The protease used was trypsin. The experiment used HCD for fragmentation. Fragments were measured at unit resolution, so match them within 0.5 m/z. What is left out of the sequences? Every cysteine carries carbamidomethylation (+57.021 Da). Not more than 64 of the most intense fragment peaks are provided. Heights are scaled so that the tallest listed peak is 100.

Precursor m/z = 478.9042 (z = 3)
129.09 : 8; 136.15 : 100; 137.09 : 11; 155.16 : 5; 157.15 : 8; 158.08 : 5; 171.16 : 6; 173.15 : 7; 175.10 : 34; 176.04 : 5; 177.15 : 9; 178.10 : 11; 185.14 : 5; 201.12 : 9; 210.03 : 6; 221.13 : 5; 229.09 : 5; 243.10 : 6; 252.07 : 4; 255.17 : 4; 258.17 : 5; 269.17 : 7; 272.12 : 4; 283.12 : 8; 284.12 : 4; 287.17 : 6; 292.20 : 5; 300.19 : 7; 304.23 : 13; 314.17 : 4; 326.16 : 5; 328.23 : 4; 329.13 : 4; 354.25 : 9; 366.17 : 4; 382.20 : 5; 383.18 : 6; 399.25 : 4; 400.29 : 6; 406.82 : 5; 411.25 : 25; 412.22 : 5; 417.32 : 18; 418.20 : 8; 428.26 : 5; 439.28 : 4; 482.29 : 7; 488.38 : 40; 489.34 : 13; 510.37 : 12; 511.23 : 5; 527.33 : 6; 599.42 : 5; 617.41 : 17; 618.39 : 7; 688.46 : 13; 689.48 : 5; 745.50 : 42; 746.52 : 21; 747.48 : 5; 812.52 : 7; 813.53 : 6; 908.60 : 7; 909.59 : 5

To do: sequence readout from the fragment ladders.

The neutral mass of the precursor (m/z 478.9042, 3+) is 1433.691 Da.

y series, read from the C-terminus, beginning at water plus a proton (19.018):
y1 175.10: +156.08 = R
y2 304.23: +129.13 = E
y3 417.32: +113.09 = L/I
y4 488.38: +71.06 = A
y5 617.41: +129.03 = E
y6 688.46: +71.05 = A
y7 745.50: +57.04 = G
y8 908.60: +163.10 = Y
Beyond the last y ion, up to the whole peptide (MH+): 526.10 = an open gap

Start at 1.007 (a proton) and follow the b series from the N-terminus:
b(n) 328.23: +327.22 = an open gap
b(n) 399.25: +71.02 = A
b(n) 527.33: +128.08 = a gap that could be K/Q, or A + G

That gives [gap 327.22]A[gap 128.08]YGAEALER; these steps do not settle the rest. L stands for leucine or isoleucine, which have the same mass.

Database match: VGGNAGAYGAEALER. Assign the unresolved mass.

327.22 = VGGN (calculated 327.154)
128.08 = GA (calculated 128.059)
Calculated mass 1433.690 Da; observed 1433.691 Da.

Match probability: 0.99
Fragment matches: a2 at 129.09, immonium Y at 136.15, y1 at 175.10, y2-NH3 at 287.17, y2 at 304.23, b4 at 328.23, b5 at 399.25, y3-NH3 at 400.29, y3 at 417.32, b6-NH3 at 439.28, y4 at 488.38, y4 13C at 489.34, b7 at 527.33, y5-H2O at 599.42, y5 at 617.41, y5 13C at 618.39, y6 at 688.46, y6 13C at 689.48, y7 at 745.50, y7 13C at 746.52, y8 at 908.60, y8 13C at 909.59